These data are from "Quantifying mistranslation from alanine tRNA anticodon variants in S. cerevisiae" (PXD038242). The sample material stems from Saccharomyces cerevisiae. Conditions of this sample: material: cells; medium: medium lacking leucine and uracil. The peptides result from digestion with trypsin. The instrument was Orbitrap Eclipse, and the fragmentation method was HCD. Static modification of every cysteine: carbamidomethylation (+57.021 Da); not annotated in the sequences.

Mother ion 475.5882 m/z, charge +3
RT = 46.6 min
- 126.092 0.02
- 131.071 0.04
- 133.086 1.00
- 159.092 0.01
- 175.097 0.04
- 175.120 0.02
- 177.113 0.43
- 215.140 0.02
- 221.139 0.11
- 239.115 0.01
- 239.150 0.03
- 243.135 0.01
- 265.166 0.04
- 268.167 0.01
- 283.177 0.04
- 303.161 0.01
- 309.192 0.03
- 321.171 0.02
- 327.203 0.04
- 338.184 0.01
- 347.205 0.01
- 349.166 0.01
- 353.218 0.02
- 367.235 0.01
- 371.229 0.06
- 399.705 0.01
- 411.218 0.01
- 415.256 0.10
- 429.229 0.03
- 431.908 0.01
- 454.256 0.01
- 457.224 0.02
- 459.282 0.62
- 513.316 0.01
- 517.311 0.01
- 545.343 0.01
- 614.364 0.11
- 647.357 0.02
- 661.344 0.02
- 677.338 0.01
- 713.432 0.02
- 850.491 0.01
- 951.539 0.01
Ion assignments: 175.12 y1 +R, 347.21 y3 +AT, 661.34 y5 +WQ, 399.71 y6 2+ +H, 454.26 parent-CH4SO 3+, 126.09 immonium K(ac)-NH3, 159.09 immonium W
Proposed peptide: M[Oxidation]PK[Acetyl]VIHWQATR
P(correct): 0.90
Mods: oxidation on M1 and acetylation on K3; Chemical formula: C64H101N19O16S; Monoisotopic mass: 1423.7394 Da; Explained intensity: 3%; Protein: ATP-dependent 6-phosphofructokinase subunit beta (PFK2, P16862); Location: 936-946; Species: Saccharomyces cerevisiae; Precursor neutral mass: 1423.743 Da
Probably co-isolated: IEMVTHVPSALAR/3 at m/z 475.26, with 243.14 b2, 517.31 y5, 614.36 y6, 713.43 y7, 850.49 y8, 951.54 y9